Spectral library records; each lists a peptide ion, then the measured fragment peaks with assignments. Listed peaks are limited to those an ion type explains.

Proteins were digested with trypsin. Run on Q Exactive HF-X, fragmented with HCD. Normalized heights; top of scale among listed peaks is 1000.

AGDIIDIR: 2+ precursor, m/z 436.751
288.207	1000 [y2]
244.096	488 [b3]
516.321	432 [y4]
201.126	279 [int DI-CO]
403.236	240 [y3]
129.068	215 [b2]
629.407	198 [y5]
744.434	158 [y6]
175.121	156 [y1]
801.457	156 [y7]
329.186	153 [a4]
101.073	95 [a2]
199.183	80 [int II-CO]
229.121	63 [int DI]
357.181	55 [b4]
271.180	31 [y2-NH3]
286.143	27 [int GDI]
158.094	27 [y1-NH3]
227.178	21 [int II]
315.207	18 [y5^2]
386.207	17 [y3-NH3]
Certainty: 99%